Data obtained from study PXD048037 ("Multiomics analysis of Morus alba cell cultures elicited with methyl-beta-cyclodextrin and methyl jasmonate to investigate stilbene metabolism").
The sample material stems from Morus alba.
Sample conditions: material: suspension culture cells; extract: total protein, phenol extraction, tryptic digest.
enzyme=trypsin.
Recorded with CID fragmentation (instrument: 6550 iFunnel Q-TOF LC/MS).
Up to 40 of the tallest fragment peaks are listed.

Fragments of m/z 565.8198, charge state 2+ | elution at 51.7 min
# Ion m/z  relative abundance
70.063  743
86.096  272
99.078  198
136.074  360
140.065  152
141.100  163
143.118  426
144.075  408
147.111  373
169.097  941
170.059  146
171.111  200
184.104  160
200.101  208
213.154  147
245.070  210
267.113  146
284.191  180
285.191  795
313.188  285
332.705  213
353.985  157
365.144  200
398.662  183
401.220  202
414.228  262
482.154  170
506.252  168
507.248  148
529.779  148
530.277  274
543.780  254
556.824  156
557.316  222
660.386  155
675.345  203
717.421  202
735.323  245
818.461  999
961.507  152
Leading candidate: AAGITGIEIGTK [highly likely, 90%]
Molecular formula: C49H87N13O17
Theoretical neutral mass: 1129.6343 Da
Precursor mass error: -8.2 ppm
Intensity explained: 39%
Bonds covered: 5 of 11
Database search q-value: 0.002
From protein: RNA and export factor-binding protein 2 (L484_027188, W9S960)
Precursor neutral mass: 1129.625 Da
Residues whose order the peaks leave open: A1-G3, I7-T11
Annotation: [(818.461, "y8"), (285.191, "a4"), (147.111, "y1"), (313.188, "b4"), (530.277, "y5-NH3"), (86.096, "imm. L/I"), (414.228, "b5"), (557.316, "precursor-NH3 2+"), (200.101, "b3"), (401.220, "y8-NH3 2+"), (717.421, "y7"), (556.824, "precursor-H2O 2+"), (660.386, "y6")]